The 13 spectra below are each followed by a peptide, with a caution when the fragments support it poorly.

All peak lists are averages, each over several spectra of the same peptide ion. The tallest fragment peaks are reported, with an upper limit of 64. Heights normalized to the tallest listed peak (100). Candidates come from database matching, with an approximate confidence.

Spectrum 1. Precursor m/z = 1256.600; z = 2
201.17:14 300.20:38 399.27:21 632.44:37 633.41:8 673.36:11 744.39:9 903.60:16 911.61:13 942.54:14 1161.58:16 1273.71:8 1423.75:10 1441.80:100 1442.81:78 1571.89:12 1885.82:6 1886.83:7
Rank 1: EVAVEVEDAEPAIADAAAETPSEAK
Probability correct: 90%
Next best: -
Interpreted peaks:
1441.80  y15
1442.81  y15 iso1
300.20  b3
632.44  y6
399.27  b4
903.60  y9
201.17  a2 or y2-NH3
942.54  b9
1423.75  b14
744.39  y7-NH3
1273.71  y13
633.41  y6 iso1
1886.83  y19 iso1
1885.82  y19

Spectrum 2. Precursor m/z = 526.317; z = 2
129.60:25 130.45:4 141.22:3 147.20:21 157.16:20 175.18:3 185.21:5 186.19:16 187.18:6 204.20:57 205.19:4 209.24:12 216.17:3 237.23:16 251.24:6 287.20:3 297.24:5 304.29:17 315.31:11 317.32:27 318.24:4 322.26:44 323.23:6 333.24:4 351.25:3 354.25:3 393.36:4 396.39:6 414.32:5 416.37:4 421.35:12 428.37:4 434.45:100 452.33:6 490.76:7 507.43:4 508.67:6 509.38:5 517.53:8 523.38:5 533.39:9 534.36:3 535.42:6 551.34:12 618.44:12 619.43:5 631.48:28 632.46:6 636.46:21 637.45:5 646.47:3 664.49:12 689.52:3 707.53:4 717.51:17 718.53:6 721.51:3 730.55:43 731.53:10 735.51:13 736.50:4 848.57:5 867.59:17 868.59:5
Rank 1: ALHVNTVIGK
Probability correct: 99%
Next best: -
Interpreted peaks:
434.45  y8(2+)
204.20  y2
322.26  b3
730.55  y7
631.48  y6
317.32  y3
636.46  b6
147.20  y1
157.16  a2
867.59  y8
304.29  b3-H2O
717.51  b7-H2O
186.19  y2-H2O
735.51  b7
618.44  b6-H2O
421.35  b4
731.53  y7 iso1
535.42  b5
632.46  y6 iso1
185.21  b2
848.57  b8
637.45  b6 iso1
868.59  y8 iso1
416.37  y4
393.36  a4
707.53  a7
736.50  b7 iso1
507.43  a5

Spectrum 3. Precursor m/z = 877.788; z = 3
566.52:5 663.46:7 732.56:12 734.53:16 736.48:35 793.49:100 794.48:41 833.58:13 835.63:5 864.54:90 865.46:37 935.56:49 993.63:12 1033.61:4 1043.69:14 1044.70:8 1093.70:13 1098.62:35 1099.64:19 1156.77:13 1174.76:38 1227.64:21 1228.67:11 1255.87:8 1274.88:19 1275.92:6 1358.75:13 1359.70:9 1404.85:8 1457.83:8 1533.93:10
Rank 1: EVVLTPTHLAIVMEYAAGGELFDR
Probability correct: 90%
Next best: -
Interpreted peaks:
793.49  y7
864.54  y8
935.56  y9
794.48  y7 iso1
1174.76  b11
865.46  y8 iso1
736.48  y6
1098.62  y10
1227.64  y11
1099.64  y10 iso1
1043.69  b10-H2O
1156.77  b11-H2O
1358.75  y12
1228.67  y11 iso1
1533.93  b14
1359.70  y12 iso1
1044.70  b10-H2O iso1
1404.85  b13
1255.87  b12-H2O
1457.83  y13

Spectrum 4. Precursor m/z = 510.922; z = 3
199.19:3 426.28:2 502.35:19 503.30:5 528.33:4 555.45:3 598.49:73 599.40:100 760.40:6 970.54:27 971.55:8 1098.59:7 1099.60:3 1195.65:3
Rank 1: ATYPQAHYPPMVR
Probability correct: 90%
Next best: -
Interpreted peaks:
599.40  y5
598.49  y10(2+)
970.54  y8
502.35  y4
971.55  y8 iso1
1098.59  y9
503.30  y4 iso1
1195.65  y10
1099.60  y9 iso1

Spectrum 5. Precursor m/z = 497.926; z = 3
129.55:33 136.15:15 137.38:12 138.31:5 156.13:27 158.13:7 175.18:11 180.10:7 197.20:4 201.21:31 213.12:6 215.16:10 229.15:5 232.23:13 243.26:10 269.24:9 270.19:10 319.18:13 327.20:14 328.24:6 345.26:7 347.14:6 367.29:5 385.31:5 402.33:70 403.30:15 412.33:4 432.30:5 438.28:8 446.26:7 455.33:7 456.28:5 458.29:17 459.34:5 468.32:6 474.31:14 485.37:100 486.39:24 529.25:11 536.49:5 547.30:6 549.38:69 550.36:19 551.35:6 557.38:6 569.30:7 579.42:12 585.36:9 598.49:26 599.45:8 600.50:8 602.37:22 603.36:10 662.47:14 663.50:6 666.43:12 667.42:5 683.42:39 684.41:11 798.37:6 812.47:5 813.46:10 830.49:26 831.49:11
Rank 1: DIKPDNFLM[Oxidation]GLGR
Probability correct: 99%
Next best: -
Interpreted peaks:
402.33  y4
549.38  y5
683.42  b6
201.21  a2
830.49  b7
550.36  y5 iso1
403.30  y4 iso1
662.47  y6
232.23  y2
666.43  b6-NH3
831.49  b7 iso1
684.41  b6 iso1
175.18  y1
215.16  y2-NH3
813.46  b7-NH3
569.30  b5
158.13  y1-NH3
345.26  y3
663.50  y6 iso1
812.47  b7-H2O
229.15  b2
667.42  b6-NH3 iso1
385.31  y4-NH3

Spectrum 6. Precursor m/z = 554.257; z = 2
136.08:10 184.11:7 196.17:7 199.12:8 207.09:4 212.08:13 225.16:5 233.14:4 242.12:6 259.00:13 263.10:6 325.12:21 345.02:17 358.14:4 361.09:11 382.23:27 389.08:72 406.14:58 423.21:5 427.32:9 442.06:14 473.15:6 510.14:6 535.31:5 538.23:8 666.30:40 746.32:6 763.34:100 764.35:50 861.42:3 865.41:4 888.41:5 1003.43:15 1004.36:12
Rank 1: DDNPLFGSSR
Probability correct: 90%
Next best: -
Interpreted peaks:
763.34  y7
389.08  y4-NH3
406.14  y4
764.35  y7 iso1
666.30  y6
382.23  y7(2+)
325.12  y6-H2O(2+) or y6-NH3(2+)
345.02  b3
442.06  b4
538.23  b5-NH3
746.32  y7-NH3
535.31  y5-H2O

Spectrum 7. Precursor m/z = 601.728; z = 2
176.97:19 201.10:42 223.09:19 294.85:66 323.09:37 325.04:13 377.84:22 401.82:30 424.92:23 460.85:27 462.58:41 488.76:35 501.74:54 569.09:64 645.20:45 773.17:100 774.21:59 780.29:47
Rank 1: EATGAGM[Oxidation]M[Oxidation]DC[Carbamidomethyl]K
Probability correct: 90%
Next best: -
Interpreted peaks:
773.17  y6
569.09  y4
774.21  y6 iso1
501.74  y9(2+)
201.10  b2

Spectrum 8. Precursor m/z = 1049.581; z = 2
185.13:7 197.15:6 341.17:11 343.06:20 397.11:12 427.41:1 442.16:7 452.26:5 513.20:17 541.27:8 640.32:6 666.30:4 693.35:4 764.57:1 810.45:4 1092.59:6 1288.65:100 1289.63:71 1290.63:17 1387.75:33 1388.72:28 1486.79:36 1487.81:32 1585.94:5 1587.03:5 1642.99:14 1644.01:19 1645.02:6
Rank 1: AAEALGVVVPVVETLEQAFR
Probability correct: 90%
Next best: -
Interpreted peaks:
1288.65  y11
1289.63  y11 iso1
1486.79  y13
1387.75  y12
1487.81  y13 iso1
1388.72  y12 iso1
343.06  b4
513.20  b6
1642.99  y15
1092.59  y9
1587.03  y14 iso1
1585.94  y14
693.35  b8-H2O
810.45  b9

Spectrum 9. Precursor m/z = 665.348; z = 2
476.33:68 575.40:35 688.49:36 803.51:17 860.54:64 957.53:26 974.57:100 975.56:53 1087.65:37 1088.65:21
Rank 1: ELINGDLVVDDK
Probability correct: 99%
Next best: -
Interpreted peaks:
974.57  y9
476.33  y4
860.54  y8
975.56  y9 iso1
1087.65  y10
688.49  y6
575.40  y5
957.53  y9-NH3
1088.65  y10 iso1
803.51  y7

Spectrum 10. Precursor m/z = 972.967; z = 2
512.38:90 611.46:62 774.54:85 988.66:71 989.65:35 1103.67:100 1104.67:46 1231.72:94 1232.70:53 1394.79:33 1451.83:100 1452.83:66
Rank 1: C[Carbamidomethyl]SFVGYQDTLYVHSLR
Probability correct: 99%
Next best: -
Interpreted peaks:
1451.83  y12
1103.67  y9
1231.72  y10
512.38  y4
774.54  y6
988.66  y8
1452.83  y12 iso1
611.46  y5
1232.70  y10 iso1
1104.67  y9 iso1
989.65  y8 iso1
1394.79  y11

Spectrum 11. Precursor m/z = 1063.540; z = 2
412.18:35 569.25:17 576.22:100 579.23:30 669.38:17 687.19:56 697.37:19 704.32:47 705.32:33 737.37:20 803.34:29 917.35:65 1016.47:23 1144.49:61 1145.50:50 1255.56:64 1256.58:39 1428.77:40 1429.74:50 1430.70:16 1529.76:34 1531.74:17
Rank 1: APISN[Deamidated]LTGVQGAVNVQGEDQK
Probability correct: 80%
Next best: APISNLTGVQ[Deamidated]GAVNVQGEDQK - 5%
Same sequence; the site is what is uncertain.
Interpreted peaks (first sequence):
576.22  y5
917.35  y8
1255.56  y12-NH3
1144.49  y11
1145.50  y11 iso1
704.32  y6
1428.77  y14
1256.58  y12-NH3 iso1
1529.76  y15
579.23  b6-H2O
803.34  y7
1016.47  y9
737.37  b8-H2O
569.25  a6

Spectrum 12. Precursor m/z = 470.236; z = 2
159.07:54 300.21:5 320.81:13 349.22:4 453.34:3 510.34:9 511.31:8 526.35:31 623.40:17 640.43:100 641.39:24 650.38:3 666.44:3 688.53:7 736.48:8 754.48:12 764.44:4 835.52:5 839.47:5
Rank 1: DALNDHVR
Probability correct: 90%
Next best: -
Interpreted peaks:
640.43  y5
159.07  a2
526.35  y4
641.39  y5 iso1
623.40  y5-NH3
320.81  y5(2+)
736.48  y6-NH3
300.21  b3
666.44  b6

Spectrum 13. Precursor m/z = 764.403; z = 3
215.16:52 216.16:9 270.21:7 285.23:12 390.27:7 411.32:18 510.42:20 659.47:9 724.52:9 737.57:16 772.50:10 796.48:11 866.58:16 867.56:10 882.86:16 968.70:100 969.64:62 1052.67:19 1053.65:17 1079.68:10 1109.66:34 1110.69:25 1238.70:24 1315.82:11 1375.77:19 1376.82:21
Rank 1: DVAAGLLYLHEGWEQVVVHR
Probability correct: 99%
Next best: -
Interpreted peaks:
215.16  b2
1109.66  y9
1110.69  y9 iso1
1238.70  y10
510.42  y4
1375.77  y11
1052.67  y8
411.32  y3
737.57  y6
866.58  y7
867.56  y7 iso1
1079.68  y19-H2O(2+)

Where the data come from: Origin (species): Zea mays. Fragmentation was carried out by HCD. MS2 resolution: low (0.5 m/z tolerance).